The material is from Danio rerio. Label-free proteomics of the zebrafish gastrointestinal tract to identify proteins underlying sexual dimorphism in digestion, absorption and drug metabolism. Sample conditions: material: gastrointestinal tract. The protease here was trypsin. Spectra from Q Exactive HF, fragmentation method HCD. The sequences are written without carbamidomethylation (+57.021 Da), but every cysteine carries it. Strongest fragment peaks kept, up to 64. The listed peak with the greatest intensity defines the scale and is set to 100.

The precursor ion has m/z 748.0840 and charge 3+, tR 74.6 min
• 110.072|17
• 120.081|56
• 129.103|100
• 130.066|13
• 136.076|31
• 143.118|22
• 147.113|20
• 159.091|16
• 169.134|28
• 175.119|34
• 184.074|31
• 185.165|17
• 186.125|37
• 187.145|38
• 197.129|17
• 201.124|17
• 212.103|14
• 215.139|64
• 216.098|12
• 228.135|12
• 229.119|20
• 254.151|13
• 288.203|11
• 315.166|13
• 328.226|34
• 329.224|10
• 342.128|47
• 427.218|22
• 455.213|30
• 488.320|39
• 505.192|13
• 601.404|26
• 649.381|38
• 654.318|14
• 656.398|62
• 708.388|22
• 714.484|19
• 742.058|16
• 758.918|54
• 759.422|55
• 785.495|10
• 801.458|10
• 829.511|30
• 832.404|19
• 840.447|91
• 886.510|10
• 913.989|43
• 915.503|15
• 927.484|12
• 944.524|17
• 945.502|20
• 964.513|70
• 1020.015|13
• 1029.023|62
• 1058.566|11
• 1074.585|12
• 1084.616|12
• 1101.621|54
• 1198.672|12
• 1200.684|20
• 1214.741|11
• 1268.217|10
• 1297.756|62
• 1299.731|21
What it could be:
1. TLLYPEDIPVGSQDLLSLLR, probability 99%
PTMs: none
Elemental formula: C102H168N24O32
Calculated mass: 2241.2256 Da
Mass error: +2.0 ppm
Matched intensity: 38%
Bond coverage: 12 of 19
Source protein: Periostin (postnb, A0A0R4IS83)
Organism: Danio rerio
Neutral mass: 2241.230 Da
Order not shown by the fragments: T1-L2, Y4-D7, G11-Q13, S17-L18
Assigned peaks:
• 110.072|17 [none]
• 120.081|56 [none]
• 129.103|100 [none]
• 130.066|13 [none]
• 136.076|31 [immonium Y]
• 143.118|22 [none]
• 147.113|20 [none]
• 159.091|16 [none]
• 169.134|28 [none]
• 175.119|34 [y1+]
• 184.074|31 [none]
• 185.165|17 [none]
• 186.125|37 [none]
• 187.145|38 [a2+]
• 197.129|17 [b2-H2O+]
• 201.124|17 [none]
• 212.103|14 [none]
• 215.139|64 [b2+]
• 216.098|12 [none]
• 228.135|12 [none]
• 229.119|20 [none]
• 254.151|13 [int PVG]
• 288.203|11 [y2+]
• 315.166|13 [none]
• 328.226|34 [b3+]
• 329.224|10 [none]
• 342.128|47 [int PED]
• 427.218|22 [none]
• 455.213|30 [int PEDI]
• 488.320|39 [y4+]
• 505.192|13 [int YPED]
• 601.404|26 [y5+]
• 649.381|38 [y12++]
• 654.318|14 [none]
• 656.398|62 [none]
• 708.388|22 [none]
• 714.484|19 [y6+]
• 742.058|16 [none]
• 758.918|54 [none]
• 759.422|55 [none]
• 785.495|10 [none]
• 801.458|10 [none]
• 829.511|30 [y7+]
• 832.404|19 [b7+]
• 840.447|91 [none]
• 886.510|10 [none]
• 913.989|43 [none]
• 915.503|15 [none]
• 927.484|12 [b8-H2O+]
• 944.524|17 [none]
• 945.502|20 [b8+]
• 964.513|70 [none]
• 1020.015|13 [none]
• 1029.023|62 [none]
• 1058.566|11 [none]
• 1074.585|12 [none]
• 1084.616|12 [y10-NH3+]
• 1101.621|54 [y10+]
• 1198.672|12 [none]
• 1200.684|20 [y11+]
• 1214.741|11 [none]
• 1268.217|10 [none]
• 1297.756|62 [y12+]
• 1299.731|21 [none]